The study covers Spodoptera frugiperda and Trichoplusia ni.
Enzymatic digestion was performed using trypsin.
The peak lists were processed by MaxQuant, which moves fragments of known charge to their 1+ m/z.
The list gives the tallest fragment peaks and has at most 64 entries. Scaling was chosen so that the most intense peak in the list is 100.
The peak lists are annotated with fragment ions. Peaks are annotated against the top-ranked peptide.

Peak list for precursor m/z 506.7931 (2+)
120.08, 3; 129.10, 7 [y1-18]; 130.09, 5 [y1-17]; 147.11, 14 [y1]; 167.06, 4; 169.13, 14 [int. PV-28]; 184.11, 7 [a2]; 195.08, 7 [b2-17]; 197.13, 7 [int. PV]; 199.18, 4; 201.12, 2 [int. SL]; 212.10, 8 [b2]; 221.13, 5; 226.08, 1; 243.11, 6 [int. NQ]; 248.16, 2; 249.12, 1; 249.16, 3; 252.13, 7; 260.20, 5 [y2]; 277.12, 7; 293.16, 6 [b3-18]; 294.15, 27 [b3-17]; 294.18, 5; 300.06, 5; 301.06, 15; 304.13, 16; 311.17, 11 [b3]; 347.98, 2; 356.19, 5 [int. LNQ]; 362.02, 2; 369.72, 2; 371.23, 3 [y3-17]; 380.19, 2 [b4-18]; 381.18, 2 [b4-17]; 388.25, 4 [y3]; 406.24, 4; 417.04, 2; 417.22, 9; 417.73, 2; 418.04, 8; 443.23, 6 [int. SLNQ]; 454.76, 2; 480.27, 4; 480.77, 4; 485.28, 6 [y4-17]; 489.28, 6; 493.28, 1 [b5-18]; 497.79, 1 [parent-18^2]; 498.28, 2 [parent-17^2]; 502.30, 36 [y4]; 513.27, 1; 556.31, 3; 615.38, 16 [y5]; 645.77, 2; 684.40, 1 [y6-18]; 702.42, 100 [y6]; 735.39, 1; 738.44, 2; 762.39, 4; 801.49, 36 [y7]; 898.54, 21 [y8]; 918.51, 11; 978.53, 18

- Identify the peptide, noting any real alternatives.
  NPVSLNQIK
How sure: confident, 99%

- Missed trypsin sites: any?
  Missed sites: 0.